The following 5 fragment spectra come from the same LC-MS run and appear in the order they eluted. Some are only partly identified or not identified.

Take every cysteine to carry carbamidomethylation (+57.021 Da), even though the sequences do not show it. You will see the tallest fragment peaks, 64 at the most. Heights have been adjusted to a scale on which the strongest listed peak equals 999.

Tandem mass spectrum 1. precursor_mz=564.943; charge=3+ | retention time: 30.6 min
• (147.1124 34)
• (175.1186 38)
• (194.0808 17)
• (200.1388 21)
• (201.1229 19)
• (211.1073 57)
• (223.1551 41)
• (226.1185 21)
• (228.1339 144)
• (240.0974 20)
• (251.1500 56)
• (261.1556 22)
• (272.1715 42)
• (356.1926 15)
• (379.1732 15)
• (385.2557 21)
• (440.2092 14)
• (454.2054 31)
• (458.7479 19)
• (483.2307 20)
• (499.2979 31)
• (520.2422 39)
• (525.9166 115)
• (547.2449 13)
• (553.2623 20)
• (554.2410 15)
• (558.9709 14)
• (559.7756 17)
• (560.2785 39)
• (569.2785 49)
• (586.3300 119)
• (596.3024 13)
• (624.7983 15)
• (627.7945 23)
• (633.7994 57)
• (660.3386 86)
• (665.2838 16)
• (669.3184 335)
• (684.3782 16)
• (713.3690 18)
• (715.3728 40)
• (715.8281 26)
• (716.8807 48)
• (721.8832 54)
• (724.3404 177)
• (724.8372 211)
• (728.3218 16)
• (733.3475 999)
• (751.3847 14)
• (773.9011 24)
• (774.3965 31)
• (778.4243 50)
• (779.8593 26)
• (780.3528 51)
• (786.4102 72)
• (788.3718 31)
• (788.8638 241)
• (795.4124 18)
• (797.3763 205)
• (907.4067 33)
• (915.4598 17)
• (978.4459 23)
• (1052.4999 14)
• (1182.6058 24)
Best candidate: VQQAESLEAESNLPR plus a sodium ion in place of a proton (+21.982 Da), site not determined (confidence 90%)
Precursor neutral mass: 1691.807 Da
What each peak is:
• (147.1124 34) (unassigned)
• (175.1186 38) (y1)
• (194.0808 17) (unassigned)
• (200.1388 21) (a2)
• (201.1229 19) (int SL)
• (211.1073 57) (b2-NH3)
• (223.1551 41) (unassigned)
• (226.1185 21) (unassigned)
• (228.1339 144) (b2)
• (240.0974 20) (unassigned)
• (251.1500 56) (unassigned)
• (261.1556 22) (unassigned)
• (272.1715 42) (y2)
• (356.1926 15) (b3)
• (379.1732 15) (unassigned)
• (385.2557 21) (y3)
• (440.2092 14) (unassigned)
• (454.2054 31) (unassigned)
• (458.7479 19) (unassigned)
• (483.2307 20) (unassigned)
• (499.2979 31) (y4)
• (520.2422 39) (unassigned)
• (525.9166 115) (unassigned)
• (547.2449 13) (unassigned)
• (553.2623 20) (unassigned)
• (554.2410 15) (unassigned)
• (558.9709 14) (unassigned)
• (559.7756 17) (unassigned)
• (560.2785 39) (unassigned)
• (569.2785 49) (unassigned)
• (586.3300 119) (y5)
• (596.3024 13) (unassigned)
• (624.7983 15) (y11-H2O++)
• (627.7945 23) (unassigned)
• (633.7994 57) (y11++)
• (660.3386 86) (unassigned)
• (665.2838 16) (b6)
• (669.3184 335) (y12++)
• (684.3782 16) (unassigned)
• (713.3690 18) (unassigned)
• (715.3728 40) (y6)
• (715.8281 26) (unassigned)
• (716.8807 48) (unassigned)
• (721.8832 54) (unassigned)
• (724.3404 177) (y13-H2O++)
• (724.8372 211) (y13-NH3++)
• (728.3218 16) (unassigned)
• (733.3475 999) (y13++)
• (751.3847 14) (unassigned)
• (773.9011 24) (unassigned)
• (774.3965 31) (unassigned)
• (778.4243 50) (unassigned)
• (779.8593 26) (unassigned)
• (780.3528 51) (unassigned)
• (786.4102 72) (y7)
• (788.3718 31) (y14-H2O++)
• (788.8638 241) (y14-NH3++)
• (795.4124 18) (unassigned)
• (797.3763 205) (y14++)
• (907.4067 33) (b8)
• (915.4598 17) (y8)
• (978.4459 23) (b9)
• (1052.4999 14) (unassigned)
• (1182.6058 24) (unassigned)

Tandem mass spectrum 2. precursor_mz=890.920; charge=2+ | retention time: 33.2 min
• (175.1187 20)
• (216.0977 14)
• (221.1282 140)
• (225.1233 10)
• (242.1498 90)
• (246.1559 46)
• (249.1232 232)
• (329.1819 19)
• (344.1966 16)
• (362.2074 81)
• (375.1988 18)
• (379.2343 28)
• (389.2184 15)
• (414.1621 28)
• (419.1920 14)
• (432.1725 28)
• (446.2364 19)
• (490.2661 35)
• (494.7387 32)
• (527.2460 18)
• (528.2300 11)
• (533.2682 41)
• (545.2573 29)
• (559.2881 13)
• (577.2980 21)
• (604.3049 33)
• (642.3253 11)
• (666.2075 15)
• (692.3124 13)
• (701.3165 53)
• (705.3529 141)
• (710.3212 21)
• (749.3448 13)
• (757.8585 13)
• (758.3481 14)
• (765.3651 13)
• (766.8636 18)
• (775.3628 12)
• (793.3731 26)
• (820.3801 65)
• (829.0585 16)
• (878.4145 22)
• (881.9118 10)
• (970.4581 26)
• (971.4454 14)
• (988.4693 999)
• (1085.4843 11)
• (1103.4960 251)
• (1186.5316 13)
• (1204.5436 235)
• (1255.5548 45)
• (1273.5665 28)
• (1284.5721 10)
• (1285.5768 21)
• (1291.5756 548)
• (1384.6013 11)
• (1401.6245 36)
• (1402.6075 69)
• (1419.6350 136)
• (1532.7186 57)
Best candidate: no peptide assigned
Precursor neutral mass: 1779.825 Da

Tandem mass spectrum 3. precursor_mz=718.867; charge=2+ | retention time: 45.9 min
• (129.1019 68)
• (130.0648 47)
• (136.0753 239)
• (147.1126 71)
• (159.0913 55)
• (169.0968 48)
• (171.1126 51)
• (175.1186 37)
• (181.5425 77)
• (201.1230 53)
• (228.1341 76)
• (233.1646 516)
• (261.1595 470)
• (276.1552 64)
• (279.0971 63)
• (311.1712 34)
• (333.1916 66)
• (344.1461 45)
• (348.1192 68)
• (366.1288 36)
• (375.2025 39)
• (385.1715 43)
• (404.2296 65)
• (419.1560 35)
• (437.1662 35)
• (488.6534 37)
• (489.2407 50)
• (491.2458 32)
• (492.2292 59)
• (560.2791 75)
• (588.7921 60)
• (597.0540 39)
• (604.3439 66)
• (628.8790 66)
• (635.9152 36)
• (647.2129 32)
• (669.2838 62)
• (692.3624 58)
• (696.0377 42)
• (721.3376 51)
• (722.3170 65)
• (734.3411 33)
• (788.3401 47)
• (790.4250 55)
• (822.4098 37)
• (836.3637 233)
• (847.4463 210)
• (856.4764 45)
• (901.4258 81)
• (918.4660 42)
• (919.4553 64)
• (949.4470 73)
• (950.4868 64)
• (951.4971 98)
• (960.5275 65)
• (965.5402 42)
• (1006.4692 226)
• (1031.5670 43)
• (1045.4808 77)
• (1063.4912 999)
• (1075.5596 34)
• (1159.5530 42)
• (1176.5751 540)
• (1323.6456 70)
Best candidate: LFIGGLN[+0.9840]TETNEK (confidence 60%); else LFIGGLNTETN[+0.9840]EK (confidence 35%)
Precursor neutral mass: 1435.719 Da
What each peak is (top candidate):
• (129.1019 68) (y1-H2O)
• (130.0648 47) (unassigned)
• (136.0753 239) (unassigned)
• (147.1126 71) (y1)
• (159.0913 55) (unassigned)
• (169.0968 48) (unassigned)
• (171.1126 51) (int IG)
• (175.1186 37) (unassigned)
• (181.5425 77) (unassigned)
• (201.1230 53) (unassigned)
• (228.1341 76) (int IGG)
• (233.1646 516) (a2)
• (261.1595 470) (b2)
• (276.1552 64) (y2)
• (279.0971 63) (unassigned)
• (311.1712 34) (unassigned)
• (333.1916 66) (unassigned)
• (344.1461 45) (unassigned)
• (348.1192 68) (unassigned)
• (366.1288 36) (unassigned)
• (375.2025 39) (int FIGG)
• (385.1715 43) (unassigned)
• (404.2296 65) (unassigned)
• (419.1560 35) (unassigned)
• (437.1662 35) (unassigned)
• (488.6534 37) (unassigned)
• (489.2407 50) (unassigned)
• (491.2458 32) (y4)
• (492.2292 59) (unassigned)
• (560.2791 75) (unassigned)
• (588.7921 60) (y11++)
• (597.0540 39) (unassigned)
• (604.3439 66) (unassigned)
• (628.8790 66) (unassigned)
• (635.9152 36) (unassigned)
• (647.2129 32) (unassigned)
• (669.2838 62) (unassigned)
• (692.3624 58) (unassigned)
• (696.0377 42) (unassigned)
• (721.3376 51) (y6)
• (722.3170 65) (unassigned)
• (734.3411 33) (unassigned)
• (788.3401 47) (unassigned)
• (790.4250 55) (unassigned)
• (822.4098 37) (unassigned)
• (836.3637 233) (y7)
• (847.4463 210) (unassigned)
• (856.4764 45) (unassigned)
• (901.4258 81) (unassigned)
• (918.4660 42) (unassigned)
• (919.4553 64) (unassigned)
• (949.4470 73) (y8)
• (950.4868 64) (unassigned)
• (951.4971 98) (unassigned)
• (960.5275 65) (unassigned)
• (965.5402 42) (unassigned)
• (1006.4692 226) (y9)
• (1031.5670 43) (unassigned)
• (1045.4808 77) (y10-H2O)
• (1063.4912 999) (y10)
• (1075.5596 34) (unassigned)
• (1159.5530 42) (y11-NH3)
• (1176.5751 540) (y11)
• (1323.6456 70) (y12)

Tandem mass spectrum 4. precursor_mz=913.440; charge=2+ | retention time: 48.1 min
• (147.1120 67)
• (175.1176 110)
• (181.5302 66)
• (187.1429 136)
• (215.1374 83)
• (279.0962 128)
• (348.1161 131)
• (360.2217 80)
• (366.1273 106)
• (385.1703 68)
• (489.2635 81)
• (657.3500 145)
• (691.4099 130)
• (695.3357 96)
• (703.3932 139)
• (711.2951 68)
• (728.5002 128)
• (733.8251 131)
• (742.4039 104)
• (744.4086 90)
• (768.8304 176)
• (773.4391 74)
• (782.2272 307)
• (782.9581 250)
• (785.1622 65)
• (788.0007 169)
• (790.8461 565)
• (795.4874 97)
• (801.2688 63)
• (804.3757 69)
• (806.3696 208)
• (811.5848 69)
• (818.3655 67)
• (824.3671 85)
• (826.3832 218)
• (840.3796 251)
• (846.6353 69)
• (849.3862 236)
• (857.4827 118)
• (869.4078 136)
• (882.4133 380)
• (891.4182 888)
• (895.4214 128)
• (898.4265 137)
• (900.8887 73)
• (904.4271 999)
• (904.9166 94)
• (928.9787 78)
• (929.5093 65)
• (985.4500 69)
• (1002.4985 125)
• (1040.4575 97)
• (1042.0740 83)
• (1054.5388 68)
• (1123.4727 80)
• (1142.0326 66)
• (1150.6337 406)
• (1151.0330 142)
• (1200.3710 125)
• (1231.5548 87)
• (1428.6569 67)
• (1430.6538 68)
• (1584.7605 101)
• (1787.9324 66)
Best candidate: TITLEVEPSDTIENVK with a calcium ion in place of two protons (+37.947 Da) (unlocalised) (confidence 40%)
Precursor neutral mass: 1824.865 Da
What each peak is:
• (147.1120 67) (y1)
• (175.1176 110) (unassigned)
• (181.5302 66) (unassigned)
• (187.1429 136) (a2)
• (215.1374 83) (b2)
• (279.0962 128) (unassigned)
• (348.1161 131) (unassigned)
• (360.2217 80) (y3)
• (366.1273 106) (unassigned)
• (385.1703 68) (unassigned)
• (489.2635 81) (y4)
• (657.3500 145) (unassigned)
• (691.4099 130) (unassigned)
• (695.3357 96) (unassigned)
• (703.3932 139) (y6)
• (711.2951 68) (unassigned)
• (728.5002 128) (unassigned)
• (733.8251 131) (unassigned)
• (742.4039 104) (unassigned)
• (744.4086 90) (unassigned)
• (768.8304 176) (unassigned)
• (773.4391 74) (unassigned)
• (782.2272 307) (unassigned)
• (782.9581 250) (unassigned)
• (785.1622 65) (unassigned)
• (788.0007 169) (unassigned)
• (790.8461 565) (unassigned)
• (795.4874 97) (unassigned)
• (801.2688 63) (unassigned)
• (804.3757 69) (unassigned)
• (806.3696 208) (y14++)
• (811.5848 69) (unassigned)
• (818.3655 67) (unassigned)
• (824.3671 85) (b7)
• (826.3832 218) (unassigned)
• (840.3796 251) (unassigned)
• (846.6353 69) (unassigned)
• (849.3862 236) (unassigned)
• (857.4827 118) (unassigned)
• (869.4078 136) (unassigned)
• (882.4133 380) (unassigned)
• (891.4182 888) (unassigned)
• (895.4214 128) (unassigned)
• (898.4265 137) (unassigned)
• (900.8887 73) (unassigned)
• (904.4271 999) (precursor-H2O++)
• (904.9166 94) (precursor-NH3++)
• (928.9787 78) (unassigned)
• (929.5093 65) (unassigned)
• (985.4500 69) (unassigned)
• (1002.4985 125) (y9)
• (1040.4575 97) (unassigned)
• (1042.0740 83) (unassigned)
• (1054.5388 68) (unassigned)
• (1123.4727 80) (b10)
• (1142.0326 66) (unassigned)
• (1150.6337 406) (unassigned)
• (1151.0330 142) (unassigned)
• (1200.3710 125) (unassigned)
• (1231.5548 87) (unassigned)
• (1428.6569 67) (unassigned)
• (1430.6538 68) (unassigned)
• (1584.7605 101) (unassigned)
• (1787.9324 66) (unassigned)

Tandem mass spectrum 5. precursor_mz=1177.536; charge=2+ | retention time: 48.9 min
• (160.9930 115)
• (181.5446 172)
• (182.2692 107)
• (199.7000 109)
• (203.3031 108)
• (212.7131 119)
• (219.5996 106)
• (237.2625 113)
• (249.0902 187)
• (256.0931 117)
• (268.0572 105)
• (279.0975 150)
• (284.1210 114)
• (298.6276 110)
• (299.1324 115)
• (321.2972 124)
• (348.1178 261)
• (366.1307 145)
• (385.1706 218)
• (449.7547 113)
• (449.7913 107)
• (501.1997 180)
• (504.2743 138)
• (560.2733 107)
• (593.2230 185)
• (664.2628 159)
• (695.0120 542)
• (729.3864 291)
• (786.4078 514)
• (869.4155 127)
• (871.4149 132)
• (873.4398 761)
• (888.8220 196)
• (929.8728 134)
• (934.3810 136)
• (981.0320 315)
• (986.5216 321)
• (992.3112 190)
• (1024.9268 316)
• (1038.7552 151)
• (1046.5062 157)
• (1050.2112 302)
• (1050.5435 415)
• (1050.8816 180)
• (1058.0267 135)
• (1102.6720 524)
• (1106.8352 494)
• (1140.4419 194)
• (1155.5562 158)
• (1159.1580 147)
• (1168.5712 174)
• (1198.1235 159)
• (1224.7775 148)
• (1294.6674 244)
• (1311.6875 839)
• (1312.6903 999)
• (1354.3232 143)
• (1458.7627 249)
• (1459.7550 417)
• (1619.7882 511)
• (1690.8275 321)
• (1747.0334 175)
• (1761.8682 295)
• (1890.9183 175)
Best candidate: no confident match
Precursor neutral mass: 2353.057 Da

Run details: The analysed material came from Homo sapiens. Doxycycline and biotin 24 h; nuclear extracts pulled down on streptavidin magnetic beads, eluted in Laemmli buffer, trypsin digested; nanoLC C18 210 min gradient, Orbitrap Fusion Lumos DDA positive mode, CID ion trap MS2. The digestion used trypsin. Instrument: Orbitrap Fusion Lumos (fragmentation by HCD).